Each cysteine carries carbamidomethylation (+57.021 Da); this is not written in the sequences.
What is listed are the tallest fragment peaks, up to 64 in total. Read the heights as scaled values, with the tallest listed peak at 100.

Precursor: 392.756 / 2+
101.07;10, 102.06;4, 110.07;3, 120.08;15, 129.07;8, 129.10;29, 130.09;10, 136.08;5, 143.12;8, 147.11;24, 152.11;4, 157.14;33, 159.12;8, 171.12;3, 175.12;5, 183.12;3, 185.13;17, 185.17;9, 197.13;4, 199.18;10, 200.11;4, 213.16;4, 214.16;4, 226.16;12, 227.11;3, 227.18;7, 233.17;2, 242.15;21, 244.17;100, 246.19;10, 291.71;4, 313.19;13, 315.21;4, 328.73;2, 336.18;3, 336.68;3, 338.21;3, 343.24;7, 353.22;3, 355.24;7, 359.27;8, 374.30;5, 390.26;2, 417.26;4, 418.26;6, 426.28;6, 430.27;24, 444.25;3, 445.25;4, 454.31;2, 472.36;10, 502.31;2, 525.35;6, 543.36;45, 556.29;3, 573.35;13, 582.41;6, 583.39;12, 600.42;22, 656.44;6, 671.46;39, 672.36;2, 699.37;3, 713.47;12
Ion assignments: y1 147.11, y2 244.17, y3 343.24, y4 430.27, y5 543.36, y6 656.44, y6++ 328.73, y7 713.47, b2 129.07, b3 242.15, b4 355.24, y1-H2O 129.10, y1-NH3 130.09, y2-H2O 226.16, y5-H2O 525.35, a2 101.07, a3 214.16, int(GI-CO) 143.12, int(GI) 171.12, int(VP) 197.13
Ranked matches:
  AGILSVPK (0.99)
PTMs: none; Molecular formula: C36H65N9O10; Calculated monoisotopic mass: 783.4854 Da; Explained intensity: 51%; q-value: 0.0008; Protein: Amino acid ABC transporter permease (glnM, A0A1D2LU45); Position in protein: 106-113; Neutral mass: 783.497 Da
Probably mixed in: LAQLLVK, 2+, precursor 392.77. Ions: b2 185.13, y2 246.19, b3 313.19, y3 359.27, y4 472.36, y5 600.42, y6 671.46

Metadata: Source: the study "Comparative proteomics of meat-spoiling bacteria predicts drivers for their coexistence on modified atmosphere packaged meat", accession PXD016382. The sample: material: bacterial cells; medium: meat simulation medium; time: exponential growth phase. Proteins were subjected to digestion with trypsin. Measured on Q Exactive HF-X (HCD).